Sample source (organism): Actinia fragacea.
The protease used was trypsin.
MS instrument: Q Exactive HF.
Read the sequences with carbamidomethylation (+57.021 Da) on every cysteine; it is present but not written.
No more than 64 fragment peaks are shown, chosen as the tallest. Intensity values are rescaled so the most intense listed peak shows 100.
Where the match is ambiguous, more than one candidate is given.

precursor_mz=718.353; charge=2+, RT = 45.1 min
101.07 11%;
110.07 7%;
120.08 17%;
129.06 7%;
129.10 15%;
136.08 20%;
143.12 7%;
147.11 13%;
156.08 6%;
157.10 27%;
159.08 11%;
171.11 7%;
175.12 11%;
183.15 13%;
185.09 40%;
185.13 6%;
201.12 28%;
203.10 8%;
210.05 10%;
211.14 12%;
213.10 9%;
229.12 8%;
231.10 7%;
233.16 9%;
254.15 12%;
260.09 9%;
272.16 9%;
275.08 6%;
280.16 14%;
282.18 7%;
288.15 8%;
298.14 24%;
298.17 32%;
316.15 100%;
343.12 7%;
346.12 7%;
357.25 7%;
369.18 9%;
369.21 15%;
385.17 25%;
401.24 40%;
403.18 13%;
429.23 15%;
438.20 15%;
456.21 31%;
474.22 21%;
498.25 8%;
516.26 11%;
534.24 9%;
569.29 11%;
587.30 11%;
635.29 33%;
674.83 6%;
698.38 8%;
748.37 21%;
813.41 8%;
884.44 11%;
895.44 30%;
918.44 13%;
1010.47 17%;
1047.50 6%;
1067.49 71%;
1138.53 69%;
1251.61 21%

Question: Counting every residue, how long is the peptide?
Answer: Length: 13 residues.

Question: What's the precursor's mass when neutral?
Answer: The calculation (m/z − 1.00728) × 2 returns 1434.691 Da.

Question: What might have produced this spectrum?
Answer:
1. SPLAGDFITAQCR, near certain

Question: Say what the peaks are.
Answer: {"immonium Q": 101.07, "immonium F": 120.08, "int(AG)": 129.06, "a2": 157.10, "y1": 175.12, "int(PL-CO)": 183.15, "b2": 185.09, "int(LA)": 185.13, "int(PL)": 211.14, "b3-H2O": 280.16, "int(PLA)": 282.18, "b3": 298.17, "b4": 369.21, "y4": 534.24, "y5": 635.29, "y12(2+)": 674.83, "y6": 748.37, "b9-H2O": 884.44, "y7": 895.44, "y8": 1010.47, "y9": 1067.49, "y10": 1138.53, "y11": 1251.61}

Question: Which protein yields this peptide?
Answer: Actin-like protein 6A (LOC116286846, A0A6P8H1L2, Actinia tenebrosa), residues 199 to 211.

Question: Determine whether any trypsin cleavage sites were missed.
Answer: Count: 0.

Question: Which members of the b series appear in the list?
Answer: b2, b3 and b4.